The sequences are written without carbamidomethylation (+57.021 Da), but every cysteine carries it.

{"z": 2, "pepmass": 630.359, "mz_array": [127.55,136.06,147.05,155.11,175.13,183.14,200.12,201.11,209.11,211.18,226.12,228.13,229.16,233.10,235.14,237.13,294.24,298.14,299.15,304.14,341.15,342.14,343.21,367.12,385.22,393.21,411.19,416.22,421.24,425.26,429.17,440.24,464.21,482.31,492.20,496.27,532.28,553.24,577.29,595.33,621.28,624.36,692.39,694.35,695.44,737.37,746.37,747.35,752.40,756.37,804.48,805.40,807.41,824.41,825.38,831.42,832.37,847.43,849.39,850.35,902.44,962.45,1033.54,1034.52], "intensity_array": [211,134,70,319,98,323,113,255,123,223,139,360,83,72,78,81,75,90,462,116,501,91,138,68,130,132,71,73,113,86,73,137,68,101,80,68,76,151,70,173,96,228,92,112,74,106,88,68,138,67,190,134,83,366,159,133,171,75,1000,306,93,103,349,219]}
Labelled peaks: 155.11 b2, 226.12 b3, 341.15 y3, 440.24 y4, 553.24 y5, 621.28 parent-H2O++, 624.36 y6, 737.37 y7, 807.41 y8-NH3, 824.41 y8, 825.38 y8 iso1
Top candidate: GPAPLSLALVHAN (confidence 99%)
Modifications: none
Elemental formula: C57H94N16O16
Monoisotopic mass: 1258.7034 Da
Matched intensity: 22%
Backbone bonds with an ion: 8 of 12
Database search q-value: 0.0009
Protein match: Cytochrome b6-f complex iron-sulfur subunit (petC, Q114L6)
Residues: 142-154
Organism: Trichodesmium erythraeum
Neutral mass: 1258.703 Da
Cleavage: one end was not made by the enzyme

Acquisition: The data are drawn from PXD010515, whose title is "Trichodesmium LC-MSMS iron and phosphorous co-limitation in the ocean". This sample is of Trichodesmium erythraeum IMS101 origin. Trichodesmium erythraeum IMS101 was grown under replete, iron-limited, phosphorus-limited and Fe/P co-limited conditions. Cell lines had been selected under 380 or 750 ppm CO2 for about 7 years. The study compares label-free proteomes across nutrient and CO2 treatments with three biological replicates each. Sample conditions: strain: IMS101. Cleavage enzyme: trypsin. Instrument used: Orbitrap Fusion. Fragment m/z values are accurate only to about 0.5.